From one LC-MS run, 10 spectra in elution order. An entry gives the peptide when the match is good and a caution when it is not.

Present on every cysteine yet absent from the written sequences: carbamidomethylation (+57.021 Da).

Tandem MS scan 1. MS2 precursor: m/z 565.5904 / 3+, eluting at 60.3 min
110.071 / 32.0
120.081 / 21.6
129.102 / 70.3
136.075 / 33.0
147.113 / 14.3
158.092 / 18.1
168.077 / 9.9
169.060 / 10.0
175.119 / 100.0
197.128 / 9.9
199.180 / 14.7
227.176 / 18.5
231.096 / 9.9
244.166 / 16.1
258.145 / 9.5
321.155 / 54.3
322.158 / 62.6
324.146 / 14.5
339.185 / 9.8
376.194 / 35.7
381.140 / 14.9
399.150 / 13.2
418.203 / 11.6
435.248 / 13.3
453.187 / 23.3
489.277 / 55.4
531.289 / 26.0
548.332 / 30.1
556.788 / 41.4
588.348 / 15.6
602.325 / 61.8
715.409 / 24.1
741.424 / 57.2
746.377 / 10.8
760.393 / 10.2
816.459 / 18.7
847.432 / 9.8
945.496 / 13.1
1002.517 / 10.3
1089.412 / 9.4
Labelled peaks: 158.092 (y1-NH3) | 169.060 (b2-H2O) | 175.119 (y1) | 376.194 (y3) | 489.277 (y4) | 588.348 (y5) | 760.393 (y7) | 847.432 (y8) | 1089.412 (b11-H2O)
Hits:
  EGADDKMTSGDVLSNR: 90%
Mods: none
Elemental formula: C66H111N21O29S
Error: -4.9 ppm
Share of listed intensity explained: 26%
Cleavages seen: 6 of 15
Protein match: Golgi-resident adenosine 3',5'-bisphosphate 3'-phosphatase (Bpnt2, Q80V26)

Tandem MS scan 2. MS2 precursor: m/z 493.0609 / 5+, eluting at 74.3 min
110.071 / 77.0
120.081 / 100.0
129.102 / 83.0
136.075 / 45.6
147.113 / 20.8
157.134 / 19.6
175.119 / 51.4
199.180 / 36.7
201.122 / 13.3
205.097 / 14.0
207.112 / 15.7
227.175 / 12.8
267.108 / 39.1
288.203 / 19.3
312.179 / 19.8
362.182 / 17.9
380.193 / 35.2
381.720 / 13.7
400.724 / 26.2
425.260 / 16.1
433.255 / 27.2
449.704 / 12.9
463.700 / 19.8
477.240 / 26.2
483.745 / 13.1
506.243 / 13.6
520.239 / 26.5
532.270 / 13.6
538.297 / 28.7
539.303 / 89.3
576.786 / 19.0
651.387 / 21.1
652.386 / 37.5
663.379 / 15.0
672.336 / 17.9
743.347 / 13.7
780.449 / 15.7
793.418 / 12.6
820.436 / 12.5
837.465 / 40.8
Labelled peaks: 110.071 (imm(H)) | 175.119 (y1) | 199.180 (a2) | 227.175 (b2) | 312.179 (y2) | 362.182 (internal EHL-H2O) | 380.193 (internal EHL) | 425.260 (y3) | 539.303 (y4) | 576.786 (b10²⁺)
Hits:
  ILATEDRSEHLIQTDTVNLHR: 90%
Mods: none
Elemental formula: C104H173N33O36
Error: -1.6 ppm
Share of listed intensity explained: 33%
Cleavages seen: 6 of 20
Protein match: Ras-related protein Rab-9A (Rab9a, Q9R0M6)

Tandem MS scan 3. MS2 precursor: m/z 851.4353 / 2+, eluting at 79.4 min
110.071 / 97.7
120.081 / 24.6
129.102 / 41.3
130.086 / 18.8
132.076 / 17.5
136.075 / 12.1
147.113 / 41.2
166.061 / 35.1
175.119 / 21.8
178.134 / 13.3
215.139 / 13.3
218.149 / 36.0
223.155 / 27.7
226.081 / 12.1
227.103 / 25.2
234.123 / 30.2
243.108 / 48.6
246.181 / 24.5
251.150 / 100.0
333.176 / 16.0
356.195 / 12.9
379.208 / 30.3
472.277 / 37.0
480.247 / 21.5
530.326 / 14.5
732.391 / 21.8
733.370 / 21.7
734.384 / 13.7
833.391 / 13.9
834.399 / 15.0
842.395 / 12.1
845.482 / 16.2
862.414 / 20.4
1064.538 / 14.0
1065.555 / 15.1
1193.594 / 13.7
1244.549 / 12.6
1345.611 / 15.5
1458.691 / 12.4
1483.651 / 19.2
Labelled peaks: 175.119 (y1) | 215.139 (a2) | 530.326 (y4) | 732.391 (y6) | 845.482 (y7)
Hits:
  IEEQNDKISDLIER: 90%
Mods: none
Elemental formula: C71H120N20O28
Error: -1.2 ppm
Share of listed intensity explained: 9%
Cleavages seen: 4 of 13
Protein match: FK506-binding protein 15 (Fkbp15, Q6P9Q6)

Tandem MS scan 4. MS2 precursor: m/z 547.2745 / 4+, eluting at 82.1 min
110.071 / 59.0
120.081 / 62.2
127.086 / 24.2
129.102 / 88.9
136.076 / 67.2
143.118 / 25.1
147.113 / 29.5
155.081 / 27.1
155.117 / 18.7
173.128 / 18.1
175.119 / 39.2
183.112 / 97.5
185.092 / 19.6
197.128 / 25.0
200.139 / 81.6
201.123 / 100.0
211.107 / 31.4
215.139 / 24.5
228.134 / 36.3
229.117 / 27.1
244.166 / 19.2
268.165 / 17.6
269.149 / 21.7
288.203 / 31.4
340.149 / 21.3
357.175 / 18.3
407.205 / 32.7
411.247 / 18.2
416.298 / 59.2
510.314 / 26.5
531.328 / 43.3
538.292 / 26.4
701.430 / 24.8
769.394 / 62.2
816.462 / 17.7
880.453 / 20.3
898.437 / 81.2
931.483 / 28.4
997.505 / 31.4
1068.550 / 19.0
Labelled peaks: 110.071 (imm(H)) | 120.081 (imm(F)) | 129.102 (y1-H2O) | 147.113 (y1) | 200.139 (y3-NH3²⁺) | 201.123 (a2) | 211.107 (b2-H2O) | 229.117 (b2) | 340.149 (b3-H2O) | 416.298 (y3) | 531.328 (y4) | 701.430 (y6) | 816.462 (y7) | 931.483 (y8)
Hits:
  EVEMGPFKHTVDDGLDIRK: 90%
Mods: none
Elemental formula: C95H152N26O31S
Error: -6.8 ppm
Share of listed intensity explained: 44%
Cleavages seen: 7 of 18
Protein match: Cullin-associated NEDD8-dissociated protein 1 (Cand1, Q6ZQ38)
Probable co-eluting peptide: NLELTAVEGSDVHVR, 3+, precursor 546.95. Ions: 175.119 (y1) | 228.134 (b2) | 357.175 (b3) | 411.247 (y3) | 510.314 (y4) | 769.394 (y7) | 898.437 (y8) | 997.505 (y9)

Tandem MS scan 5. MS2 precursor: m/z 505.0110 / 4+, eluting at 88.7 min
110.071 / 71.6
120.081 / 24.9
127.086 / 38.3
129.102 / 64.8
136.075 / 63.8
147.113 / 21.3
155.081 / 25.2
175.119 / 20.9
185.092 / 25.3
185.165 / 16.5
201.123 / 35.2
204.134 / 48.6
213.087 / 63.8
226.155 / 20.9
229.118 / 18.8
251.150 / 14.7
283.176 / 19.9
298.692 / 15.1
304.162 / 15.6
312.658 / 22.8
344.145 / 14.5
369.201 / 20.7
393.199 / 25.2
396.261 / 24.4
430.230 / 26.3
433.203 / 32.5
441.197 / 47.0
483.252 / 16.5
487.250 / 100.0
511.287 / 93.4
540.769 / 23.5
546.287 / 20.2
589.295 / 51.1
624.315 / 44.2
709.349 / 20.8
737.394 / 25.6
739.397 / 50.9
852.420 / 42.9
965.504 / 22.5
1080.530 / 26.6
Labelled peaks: 110.071 (imm(H)) | 127.086 (a2) | 129.102 (y1-H2O) | 147.113 (y1) | 155.081 (b2) | 185.092 (internal PD-CO) | 201.123 (internal LD-CO) | 204.134 (y2) | 213.087 (internal PD) | 226.155 (internal PK) | 229.118 (internal LD) | 251.150 (internal IH) | 283.176 (b3) | 312.658 (y6²⁺) | 344.145 (internal DID) | 369.201 (y7²⁺) | 393.199 (y11³⁺) | 396.261 (b4) | 430.230 (y4) | 441.197 (internal PDID) | 483.252 (y9²⁺) | 487.250 (y5) | 511.287 (b5) | 540.769 (y10²⁺) | 589.295 (y11²⁺) | 624.315 (y6) | 737.394 (y7) | 739.397 (b7) | 852.420 (y8) | 965.504 (y9) | 1080.530 (y10)
Hits:
  GPKLDIDTPDIDIHGPEGK: 99%
Mods: none
Elemental formula: C88H141N23O31
Error: -0.7 ppm
Share of listed intensity explained: 83%
Cleavages seen: 15 of 18
Protein match: AHNAK nucleoprotein (Ahnak, E9Q616)

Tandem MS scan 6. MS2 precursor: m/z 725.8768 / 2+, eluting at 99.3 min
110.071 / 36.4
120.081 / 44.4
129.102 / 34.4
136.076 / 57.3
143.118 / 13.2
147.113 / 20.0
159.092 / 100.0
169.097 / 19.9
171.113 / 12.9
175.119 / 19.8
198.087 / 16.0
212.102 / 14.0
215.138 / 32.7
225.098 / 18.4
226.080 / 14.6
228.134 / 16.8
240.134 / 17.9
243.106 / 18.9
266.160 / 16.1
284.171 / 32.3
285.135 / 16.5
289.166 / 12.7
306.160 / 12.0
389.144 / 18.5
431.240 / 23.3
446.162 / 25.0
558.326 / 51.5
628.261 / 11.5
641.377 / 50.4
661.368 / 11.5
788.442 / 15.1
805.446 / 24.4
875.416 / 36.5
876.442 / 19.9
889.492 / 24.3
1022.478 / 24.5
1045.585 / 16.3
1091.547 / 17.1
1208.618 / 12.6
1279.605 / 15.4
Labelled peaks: 110.071 (imm(H)) | 120.081 (imm(F)) | 129.102 (y1-H2O) | 136.076 (imm(Y)) | 147.113 (y1) | 225.098 (b2-H2O) | 226.080 (b2-NH3) | 243.106 (b2) | 266.160 (y2-H2O) | 284.171 (y2) | 285.135 (internal FH) | 389.144 (b3-NH3) | 431.240 (y3) | 446.162 (b4-NH3) | 641.377 (y5) | 788.442 (y6) | 889.492 (y7) | 1045.585 (y9)
Hits:
  QNYGVTFPIFHK: 99%
Mods: none
Elemental formula: C70H99N17O17
Error: -1.0 ppm
Share of listed intensity explained: 48%
Cleavages seen: 8 of 11
Protein match: Probable glutathione peroxidase 8 (Gpx8, Q9D7B7)

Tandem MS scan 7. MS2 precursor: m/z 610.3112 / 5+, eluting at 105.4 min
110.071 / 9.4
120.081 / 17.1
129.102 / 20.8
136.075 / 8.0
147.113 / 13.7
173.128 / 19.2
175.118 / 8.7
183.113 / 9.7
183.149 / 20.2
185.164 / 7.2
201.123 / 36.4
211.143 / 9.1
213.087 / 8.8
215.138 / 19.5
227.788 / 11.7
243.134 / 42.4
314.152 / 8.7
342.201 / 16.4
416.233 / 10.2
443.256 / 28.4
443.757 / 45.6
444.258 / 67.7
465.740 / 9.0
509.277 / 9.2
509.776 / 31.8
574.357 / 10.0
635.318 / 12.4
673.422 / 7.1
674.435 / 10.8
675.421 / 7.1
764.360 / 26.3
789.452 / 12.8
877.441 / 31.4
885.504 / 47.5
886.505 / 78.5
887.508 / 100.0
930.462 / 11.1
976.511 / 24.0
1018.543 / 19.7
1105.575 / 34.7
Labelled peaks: 110.071 (imm(H)) | 120.081 (imm(F)) | 129.102 (y1-H2O) | 147.113 (y1) | 183.149 (a2) | 211.143 (b2) | 877.441 (y7) | 976.511 (y8)
Hits:
  LPPIFAGNKEELIHHMDEVNDELMKK: 60%

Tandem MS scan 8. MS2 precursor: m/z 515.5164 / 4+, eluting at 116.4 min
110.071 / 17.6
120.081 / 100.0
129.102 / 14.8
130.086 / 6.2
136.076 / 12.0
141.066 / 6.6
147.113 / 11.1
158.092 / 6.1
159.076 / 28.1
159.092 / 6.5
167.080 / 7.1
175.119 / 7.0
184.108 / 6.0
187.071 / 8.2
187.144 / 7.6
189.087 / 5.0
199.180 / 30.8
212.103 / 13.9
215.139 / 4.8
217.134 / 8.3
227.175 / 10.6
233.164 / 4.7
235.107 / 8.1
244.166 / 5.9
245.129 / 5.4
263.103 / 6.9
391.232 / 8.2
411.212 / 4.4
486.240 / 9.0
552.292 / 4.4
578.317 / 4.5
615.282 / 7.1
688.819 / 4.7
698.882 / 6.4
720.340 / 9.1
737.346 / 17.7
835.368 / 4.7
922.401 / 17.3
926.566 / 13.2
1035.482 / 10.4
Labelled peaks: 110.071 (imm(H)) | 120.081 (imm(F)) | 129.102 (y1-H2O) | 130.086 (y1-NH3) | 147.113 (y1) | 159.076 (a2) | 187.071 (b2) | 187.144 (internal TL-CO) | 215.139 (internal TL) | 235.107 (internal FD-CO) | 263.103 (internal FD) | 698.882 (y12²⁺) | 926.566 (y8)
Hits:
  DAFDTLFDHAPDKLNLVK: 90%
Mods: none
Elemental formula: C94H143N23O29
Error: -2.8 ppm
Share of listed intensity explained: 50%
Cleavages seen: 4 of 17
Protein match: Beta-parvin (Parvb, Q9ES46)
Probable co-eluting peptide: LIFPNPFGHLSDSFSHSR, 4+, precursor 515.26. Ions: 175.119 (y1) | 227.175 (b2) | 486.240 (y4) | 720.340 (y6) | 835.368 (y7) | 922.401 (y8) | 1035.482 (y9)

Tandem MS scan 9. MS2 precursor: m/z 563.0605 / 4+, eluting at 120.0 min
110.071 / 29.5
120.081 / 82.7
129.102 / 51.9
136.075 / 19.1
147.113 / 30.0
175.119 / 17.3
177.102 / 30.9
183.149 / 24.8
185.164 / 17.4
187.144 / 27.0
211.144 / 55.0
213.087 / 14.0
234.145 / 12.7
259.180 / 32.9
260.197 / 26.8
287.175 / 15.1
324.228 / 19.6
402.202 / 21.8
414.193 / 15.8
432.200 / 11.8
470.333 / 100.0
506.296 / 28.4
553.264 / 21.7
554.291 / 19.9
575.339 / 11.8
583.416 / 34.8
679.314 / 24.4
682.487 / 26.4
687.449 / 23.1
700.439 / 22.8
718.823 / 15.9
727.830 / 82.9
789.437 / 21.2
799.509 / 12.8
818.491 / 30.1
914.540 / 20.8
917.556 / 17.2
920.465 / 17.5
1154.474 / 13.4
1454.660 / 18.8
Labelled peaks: 120.081 (imm(F)) | 129.102 (y1-H2O) | 147.113 (y1) | 183.149 (internal IP-CO) | 187.144 (y3²⁺) | 211.144 (internal IP) | 260.197 (y2) | 324.228 (internal IPL) | 470.333 (y4) | 553.264 (b9²⁺) | 583.416 (y5) | 682.487 (y6) | 718.823 (b12-H2O²⁺) | 727.830 (b12²⁺) | 1454.660 (b12)
Hits:
  ATKEDRFQEFSDIVIPLIK: 90%
Mods: none
Elemental formula: C103H165N25O31
Error: +1.1 ppm
Share of listed intensity explained: 55%
Cleavages seen: 8 of 18
Protein match: Proteasome adapter and scaffold protein ECM29 (Ecpas, Q6PDI5)

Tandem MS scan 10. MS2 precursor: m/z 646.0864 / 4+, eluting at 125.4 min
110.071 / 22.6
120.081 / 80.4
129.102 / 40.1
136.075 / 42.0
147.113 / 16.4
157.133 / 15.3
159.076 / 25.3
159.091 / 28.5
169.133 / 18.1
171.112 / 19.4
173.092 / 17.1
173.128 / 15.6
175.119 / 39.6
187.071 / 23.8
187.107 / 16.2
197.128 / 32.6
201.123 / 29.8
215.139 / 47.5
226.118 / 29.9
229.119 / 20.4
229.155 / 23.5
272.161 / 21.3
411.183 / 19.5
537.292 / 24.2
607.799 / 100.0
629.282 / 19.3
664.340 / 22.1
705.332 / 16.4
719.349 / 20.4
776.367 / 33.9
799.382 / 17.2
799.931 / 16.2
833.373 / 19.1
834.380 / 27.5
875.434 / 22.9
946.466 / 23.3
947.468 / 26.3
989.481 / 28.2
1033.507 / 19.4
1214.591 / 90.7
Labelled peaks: 159.091 (imm(W)) | 175.119 (y1) | 215.139 (a2) | 272.161 (internal TAV) | 411.183 (b4-H2O) | 607.799 (y9²⁺) | 664.340 (y10²⁺) | 799.382 (b8) | 989.481 (y7) | 1214.591 (y9)
Hits:
  EIADLGEALATAVIPQWQKDEQR: 90%
Mods: none
Elemental formula: C113H181N31O38
Error: -0.7 ppm
Share of listed intensity explained: 35%
Cleavages seen: 5 of 22
Protein match: Alanine--tRNA ligase, cytoplasmic (Aars1, Q8BGQ7)

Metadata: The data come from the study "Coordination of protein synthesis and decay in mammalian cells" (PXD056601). The sample was prepared from Mus musculus. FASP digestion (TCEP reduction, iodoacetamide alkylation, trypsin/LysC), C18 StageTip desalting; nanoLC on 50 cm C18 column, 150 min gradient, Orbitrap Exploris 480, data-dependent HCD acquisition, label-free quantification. Digestion: trypsin. Precursors were fragmented using HCD; instrument: Orbitrap Exploris 480.